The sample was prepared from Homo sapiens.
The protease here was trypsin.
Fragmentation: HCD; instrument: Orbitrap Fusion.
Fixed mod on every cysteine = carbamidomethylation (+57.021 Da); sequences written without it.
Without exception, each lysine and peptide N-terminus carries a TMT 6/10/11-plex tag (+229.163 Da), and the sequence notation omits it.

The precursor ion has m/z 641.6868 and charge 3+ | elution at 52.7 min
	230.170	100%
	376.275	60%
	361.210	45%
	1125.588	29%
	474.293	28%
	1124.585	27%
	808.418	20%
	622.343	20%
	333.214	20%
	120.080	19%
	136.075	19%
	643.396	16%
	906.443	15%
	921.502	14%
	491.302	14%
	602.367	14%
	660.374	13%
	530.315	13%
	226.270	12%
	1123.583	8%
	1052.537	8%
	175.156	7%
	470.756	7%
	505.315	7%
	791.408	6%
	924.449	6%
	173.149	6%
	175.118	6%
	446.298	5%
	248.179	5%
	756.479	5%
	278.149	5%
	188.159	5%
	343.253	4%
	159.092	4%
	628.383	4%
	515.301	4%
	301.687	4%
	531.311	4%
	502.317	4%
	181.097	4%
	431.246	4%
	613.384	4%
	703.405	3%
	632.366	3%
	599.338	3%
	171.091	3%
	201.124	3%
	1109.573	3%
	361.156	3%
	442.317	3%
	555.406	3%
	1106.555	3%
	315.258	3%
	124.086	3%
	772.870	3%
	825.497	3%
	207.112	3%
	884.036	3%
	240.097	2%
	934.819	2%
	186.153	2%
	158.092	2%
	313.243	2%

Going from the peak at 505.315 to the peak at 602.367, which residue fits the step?
Observed difference: 97.052. Matching residue: proline (P). Residue mass: 97.053.

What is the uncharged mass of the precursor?
1922.039 Da. Working: subtract the proton mass 1.00728 from the m/z, then multiply by 3.

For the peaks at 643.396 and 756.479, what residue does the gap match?
The observed gap, 113.083, agrees with the residue mass of leucine or isoleucine (L/I), 113.084.

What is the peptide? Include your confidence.
SNVLLSFDDTPEK
Match confidence: 99%

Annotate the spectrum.
376.275 (y1), 505.315 (y2), 602.367 (y3), 301.687 (y3^2), 703.405 (y4), 431.246 (b2), 530.315 (b3), 643.396 (b4), 756.479 (b5), 825.497 (b6-18), 502.317 (a3), 120.080 (imm(F)), 230.170 (cleaved tag)

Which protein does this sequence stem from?
Tuberin (TSC2, P49815), residues 918 to 930.

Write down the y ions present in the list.
y1, y2, y3 and y4.